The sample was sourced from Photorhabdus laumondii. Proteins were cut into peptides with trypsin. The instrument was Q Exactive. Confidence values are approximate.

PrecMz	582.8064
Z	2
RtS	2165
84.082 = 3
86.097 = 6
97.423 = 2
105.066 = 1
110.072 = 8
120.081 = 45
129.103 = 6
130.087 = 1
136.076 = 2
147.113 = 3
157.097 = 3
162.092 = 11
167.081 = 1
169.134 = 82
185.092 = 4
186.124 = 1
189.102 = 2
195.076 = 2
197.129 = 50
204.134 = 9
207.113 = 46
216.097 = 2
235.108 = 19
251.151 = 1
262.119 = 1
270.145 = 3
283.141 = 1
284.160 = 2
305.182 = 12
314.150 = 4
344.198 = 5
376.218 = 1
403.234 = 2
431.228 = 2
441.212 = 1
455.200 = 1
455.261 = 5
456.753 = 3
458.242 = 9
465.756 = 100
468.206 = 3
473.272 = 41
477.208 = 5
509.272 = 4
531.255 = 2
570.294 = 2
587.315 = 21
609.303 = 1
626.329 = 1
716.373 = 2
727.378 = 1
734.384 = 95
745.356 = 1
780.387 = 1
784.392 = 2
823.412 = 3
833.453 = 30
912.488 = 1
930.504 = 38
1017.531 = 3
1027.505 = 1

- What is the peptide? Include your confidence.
  FSPVFNPATGK
ID confidence: confident, 99%

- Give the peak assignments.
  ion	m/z
imm(K-NH3)	84.082
imm(F)	120.081
y1-H2O+	129.103
y1-NH3+	130.087
y1+	147.113
SP-CO internal	157.097
SP-H2O internal	167.081
PV-CO internal	169.134
SP internal	185.092
y2-H2O+	186.124
PV internal	197.129
y2+	204.134
a2+	207.113
b2+	235.108
FN internal	262.119
PAT internal	270.145
NPA internal	283.141
SPV internal	284.160
y3+	305.182
b3-H2O+	314.150
PVF internal	344.198
y4+	376.218
a4+	403.234
b4+	431.228
y5-H2O+	455.261
y9-H2O++	456.753
PVFN internal	458.242
y9++	465.756
y5+	473.272
y10++	509.272
y6-NH3+	570.294
y6+	587.315
PVFNPA internal	626.329
y7-H2O+	716.373
y7+	734.384
y8+	833.453
y9-H2O+	912.488
y9+	930.504
y10+	1017.531

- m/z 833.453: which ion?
  m/z 833.453: y8+, the last 8 residues (VFNPATGK), charge 1+.

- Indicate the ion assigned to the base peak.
  m/z 465.756 is y9++: the last 9 residues (PVFNPATGK), charge 2+.

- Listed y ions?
  y1, y2, y3, y4, y5, y6, y7, y8, y9 and y10.